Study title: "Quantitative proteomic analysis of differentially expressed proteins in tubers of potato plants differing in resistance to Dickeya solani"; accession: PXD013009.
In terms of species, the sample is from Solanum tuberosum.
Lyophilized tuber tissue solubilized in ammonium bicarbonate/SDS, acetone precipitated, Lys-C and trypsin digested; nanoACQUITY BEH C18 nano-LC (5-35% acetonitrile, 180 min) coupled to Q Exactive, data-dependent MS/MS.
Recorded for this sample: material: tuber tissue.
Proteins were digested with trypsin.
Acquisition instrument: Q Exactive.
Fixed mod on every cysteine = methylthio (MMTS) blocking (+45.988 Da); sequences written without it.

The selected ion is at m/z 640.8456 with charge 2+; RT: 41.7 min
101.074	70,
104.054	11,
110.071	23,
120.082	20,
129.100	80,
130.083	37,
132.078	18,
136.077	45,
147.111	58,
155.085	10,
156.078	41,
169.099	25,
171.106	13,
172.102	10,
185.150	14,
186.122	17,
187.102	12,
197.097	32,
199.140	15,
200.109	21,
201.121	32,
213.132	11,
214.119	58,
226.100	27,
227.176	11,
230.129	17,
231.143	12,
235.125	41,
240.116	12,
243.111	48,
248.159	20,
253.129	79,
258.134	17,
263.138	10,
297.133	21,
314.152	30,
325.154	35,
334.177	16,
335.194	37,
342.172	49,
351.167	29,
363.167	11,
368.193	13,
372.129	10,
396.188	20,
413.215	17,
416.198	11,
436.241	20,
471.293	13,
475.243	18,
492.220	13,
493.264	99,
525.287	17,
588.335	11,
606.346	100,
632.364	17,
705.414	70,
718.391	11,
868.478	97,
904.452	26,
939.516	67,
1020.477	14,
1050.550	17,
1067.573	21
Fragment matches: y1 +K 147.111, y2 +T 248.159, y3 +S 335.194, y4 +T 436.241, y5 +G 493.264, y6 +I 606.346, y7 +V 705.414, y8 +Y 868.478, y9 +A 939.516, y10 +Q 1067.573, b2 +VN 214.119, b4 +QA 413.215, y6-H2O 588.335, y10-NH3 1050.550, y10-H2O(2+) 525.287, b3-NH3 325.154, b4-NH3 396.188, a2 186.122, internal NQ 243.111, internal YV 263.138, internal AYV 334.177, internal QAY 363.167, Imm-Y 136.077
Best match: VNQAYVIGTSTK (confidence 0.99)
Theoretical neutral mass: 1279.6772 Da
Share of listed intensity explained: 48%
Precursor neutral mass: 1279.677 Da